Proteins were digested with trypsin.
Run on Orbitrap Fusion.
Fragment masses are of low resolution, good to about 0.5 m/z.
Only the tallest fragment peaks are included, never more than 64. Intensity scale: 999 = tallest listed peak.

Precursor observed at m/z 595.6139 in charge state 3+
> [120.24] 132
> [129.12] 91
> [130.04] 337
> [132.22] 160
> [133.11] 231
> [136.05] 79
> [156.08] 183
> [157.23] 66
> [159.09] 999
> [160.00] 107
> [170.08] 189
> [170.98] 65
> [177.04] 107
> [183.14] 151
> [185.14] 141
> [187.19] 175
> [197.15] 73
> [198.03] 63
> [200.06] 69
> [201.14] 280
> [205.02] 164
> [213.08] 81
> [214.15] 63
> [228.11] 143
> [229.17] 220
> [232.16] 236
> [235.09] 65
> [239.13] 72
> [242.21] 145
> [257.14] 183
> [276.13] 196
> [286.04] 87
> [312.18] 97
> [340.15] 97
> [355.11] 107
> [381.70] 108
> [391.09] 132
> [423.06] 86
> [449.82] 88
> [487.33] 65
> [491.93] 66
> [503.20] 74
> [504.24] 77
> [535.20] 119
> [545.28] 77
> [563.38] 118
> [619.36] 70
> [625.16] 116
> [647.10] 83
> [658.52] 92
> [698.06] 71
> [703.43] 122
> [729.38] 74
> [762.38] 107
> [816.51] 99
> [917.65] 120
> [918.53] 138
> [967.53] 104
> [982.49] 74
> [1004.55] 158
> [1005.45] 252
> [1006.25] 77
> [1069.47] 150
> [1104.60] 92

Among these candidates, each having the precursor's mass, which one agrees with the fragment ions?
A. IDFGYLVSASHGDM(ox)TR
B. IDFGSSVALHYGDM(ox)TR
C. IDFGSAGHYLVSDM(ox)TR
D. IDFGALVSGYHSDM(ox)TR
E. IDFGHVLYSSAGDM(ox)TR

D

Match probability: 99%
Explained peaks: 120.24: imm(F); 136.05: imm(Y); 201.14: a2; 229.17: b2; 276.13: y2; 381.70: y6²⁺; 423.06: y3; 491.93: y8²⁺; 503.20: b10-H2O²⁺; 504.24: b5; 535.20: y9²⁺; 625.16: y5; 762.38: y6; 982.49: y8; 1069.47: y9